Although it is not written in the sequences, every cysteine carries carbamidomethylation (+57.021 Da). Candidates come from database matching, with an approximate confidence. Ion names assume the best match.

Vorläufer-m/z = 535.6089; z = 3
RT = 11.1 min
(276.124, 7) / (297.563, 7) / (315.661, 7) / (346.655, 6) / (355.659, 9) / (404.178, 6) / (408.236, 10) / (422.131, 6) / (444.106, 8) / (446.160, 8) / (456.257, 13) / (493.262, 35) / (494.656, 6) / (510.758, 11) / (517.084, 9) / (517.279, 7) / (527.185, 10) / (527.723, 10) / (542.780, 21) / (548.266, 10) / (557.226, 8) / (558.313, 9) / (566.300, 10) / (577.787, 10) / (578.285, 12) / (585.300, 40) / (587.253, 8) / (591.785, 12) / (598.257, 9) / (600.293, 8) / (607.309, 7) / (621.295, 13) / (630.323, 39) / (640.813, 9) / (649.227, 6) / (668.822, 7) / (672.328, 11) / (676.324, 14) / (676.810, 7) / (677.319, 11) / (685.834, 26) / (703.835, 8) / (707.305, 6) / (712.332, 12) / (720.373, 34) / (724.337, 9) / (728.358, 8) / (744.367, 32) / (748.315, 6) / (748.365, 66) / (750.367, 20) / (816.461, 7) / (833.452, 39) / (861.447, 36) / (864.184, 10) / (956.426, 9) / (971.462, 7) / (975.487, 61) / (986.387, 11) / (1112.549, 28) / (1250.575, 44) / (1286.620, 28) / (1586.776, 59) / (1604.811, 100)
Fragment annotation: 493.26 (y5), 630.32 (y6), 315.66 (y6^2), 744.37 (y7), 510.76 (y9^2), 456.26 (b4), 585.30 (b5), 748.37 (b6), 861.45 (b7), 975.49 (b8), 1112.55 (b9), 600.29 (b10^2), 1286.62 (b11), 548.27 (b9-NH3^2), 591.79 (b10-NH3^2), 720.37 (a6), 833.45 (a7), 1604.81 (precursor)
Ranking:
1. GRIEEYLNHSSTAK: very high, 99%
Mods: none
Calculated mass: 1603.7954 Da
Explained intensity: 53%
Bond coverage: 8 of 13
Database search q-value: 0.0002
Protein: Glutamate dehydrogenase (PBANKA_1026200, A0A509AN28)

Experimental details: Peptides were generated by digestion with trypsin. Instrument: timsTOF Pro.